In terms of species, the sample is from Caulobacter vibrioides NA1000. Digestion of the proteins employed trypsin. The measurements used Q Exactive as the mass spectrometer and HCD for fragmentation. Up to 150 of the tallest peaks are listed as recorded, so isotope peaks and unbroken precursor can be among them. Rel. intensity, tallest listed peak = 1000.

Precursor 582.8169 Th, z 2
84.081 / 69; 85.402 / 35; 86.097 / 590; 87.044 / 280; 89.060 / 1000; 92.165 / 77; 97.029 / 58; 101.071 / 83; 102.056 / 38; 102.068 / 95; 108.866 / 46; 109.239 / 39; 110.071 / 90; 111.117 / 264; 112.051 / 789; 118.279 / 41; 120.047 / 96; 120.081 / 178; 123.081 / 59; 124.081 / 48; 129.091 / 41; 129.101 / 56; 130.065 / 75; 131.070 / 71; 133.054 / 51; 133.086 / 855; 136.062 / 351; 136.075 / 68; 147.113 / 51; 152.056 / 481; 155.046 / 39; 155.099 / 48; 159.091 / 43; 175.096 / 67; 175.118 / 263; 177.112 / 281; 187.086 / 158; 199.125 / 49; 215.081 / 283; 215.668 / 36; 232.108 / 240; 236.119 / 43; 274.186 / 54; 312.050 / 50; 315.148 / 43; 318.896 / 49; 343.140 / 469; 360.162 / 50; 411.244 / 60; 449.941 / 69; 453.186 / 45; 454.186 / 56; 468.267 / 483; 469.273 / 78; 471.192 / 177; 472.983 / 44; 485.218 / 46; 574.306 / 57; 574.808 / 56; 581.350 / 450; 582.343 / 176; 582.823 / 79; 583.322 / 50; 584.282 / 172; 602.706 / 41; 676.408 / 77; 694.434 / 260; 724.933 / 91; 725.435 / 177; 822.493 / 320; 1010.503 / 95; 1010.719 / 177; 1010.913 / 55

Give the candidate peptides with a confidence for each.
(fo)-WQQLLGHVR
How sure: 90%

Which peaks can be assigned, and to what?
imm. L/I 86.10, imm. Q 101.07, imm. H 110.07, imm. W 159.09, y1 175.12, a1 187.09, b1 215.08, y2 274.19, a2 315.15, b2 343.14, y3 411.24, b3-H2O 453.19, y4 468.27, y4 13C 469.27, b3 471.19, prec-NH3++ 574.31, prec-NH3++ 13C 574.81, y6 694.43, y7 822.49

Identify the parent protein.
DUF3253 domain-containing protein (CCNA_03897, A0A0H3ICZ1), residues 36 to 44.

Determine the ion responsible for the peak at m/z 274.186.
The signal at m/z 274.186 corresponds to y2, namely the last 2 residues (VR), charge 1+.

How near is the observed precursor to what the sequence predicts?
-0.6 ppm, based on a calculated m/z of 582.8173.

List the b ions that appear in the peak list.
b1, b2 and b3.